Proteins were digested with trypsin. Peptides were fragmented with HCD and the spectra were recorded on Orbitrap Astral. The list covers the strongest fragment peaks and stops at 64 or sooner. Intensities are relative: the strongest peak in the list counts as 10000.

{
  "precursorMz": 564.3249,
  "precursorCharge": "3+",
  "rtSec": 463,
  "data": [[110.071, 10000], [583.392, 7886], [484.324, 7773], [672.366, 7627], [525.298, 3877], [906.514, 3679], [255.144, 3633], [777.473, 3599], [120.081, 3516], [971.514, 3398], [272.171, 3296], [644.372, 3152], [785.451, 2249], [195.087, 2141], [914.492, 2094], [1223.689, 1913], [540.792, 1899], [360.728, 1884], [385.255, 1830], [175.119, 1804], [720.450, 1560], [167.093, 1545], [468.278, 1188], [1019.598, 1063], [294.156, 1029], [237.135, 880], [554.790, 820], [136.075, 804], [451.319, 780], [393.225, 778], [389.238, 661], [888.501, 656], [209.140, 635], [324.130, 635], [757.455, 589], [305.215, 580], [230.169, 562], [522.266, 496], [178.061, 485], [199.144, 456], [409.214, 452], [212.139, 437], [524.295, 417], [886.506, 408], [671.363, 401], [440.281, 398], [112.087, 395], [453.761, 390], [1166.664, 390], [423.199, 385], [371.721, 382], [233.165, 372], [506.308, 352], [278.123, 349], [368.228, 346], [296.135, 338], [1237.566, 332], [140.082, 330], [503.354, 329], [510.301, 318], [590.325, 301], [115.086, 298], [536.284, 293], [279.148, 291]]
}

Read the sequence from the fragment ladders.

Precursor: m/z 564.3249; charge: 3+; neutral mass: 1689.953 Da.

y series read C-terminus first; origin at water plus a proton (19.018):
y1 175.119: +156.101 = R
y2 272.171: +97.052 = P
y3 385.255: +113.084 = L/I
y4 484.324: +99.069 = V
y5 583.392: +99.068 = V
y6 720.450: +137.058 = H
y7 777.473: +57.023 = G
y8 906.514: +129.041 = E
y9 1019.598: +113.084 = L/I
y10 1166.664: +147.066 = F
y11 1223.689: +57.025 = G
The whole peptide (MH+) lies 467.27 above the last y ion, matching Y with the terminal +304.21

b ions, from the N-terminus, starting at a proton (1.007):
b1 468.278: +467.271 = Y with the terminal +304.21
b2 525.298: +57.020 = G
b3 672.366: +147.068 = F
b4 785.451: +113.085 = L/I
b5 914.492: +129.041 = E
b6 971.514: +57.022 = G

Matched to [TMTpro]-YGFIEGHVVIPR, 1689.953 Da calc. The mass differences alone cannot distinguish L from I.

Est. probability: 99%
Fragment ions: 175.119 [y1]; 272.171 [y2]; 385.255 [y3]; 484.324 [y4]; 583.392 [y5]; 720.450 [y6]; 360.728 [y6^2]; 777.473 [y7]; 389.238 [y7^2]; 906.514 [y8]; 453.761 [y8^2]; 1019.598 [y9]; 510.301 [y9^2]; 1166.664 [y10]; 1223.689 [y11]; 468.278 [b1]; 525.298 [b2]; 672.366 [b3]; 785.451 [b4]; 914.492 [b5]; 971.514 [b6]; 554.790 [b7^2]; 255.144 [y2-NH3]; 368.228 [y3-NH3]; 888.501 [y8-H2O]; 440.281 [a1]; 644.372 [a3]; 757.455 [a4]; 167.093 [int. GH-CO]; 195.087 [int. GH]; 199.144 [int. VV]; 209.140 [int. HV-CO]; 237.135 [int. HV]; 294.156 [int. GHV]; 324.130 [int. EGH]; 393.225 [int. GHVV]; 423.199 [int. EGHV]; 110.071 [Imm-H]; 112.087 [Imm-R-NH3]; 120.081 [Imm-F]; 136.075 [Imm-Y]; 305.215 [whole tag]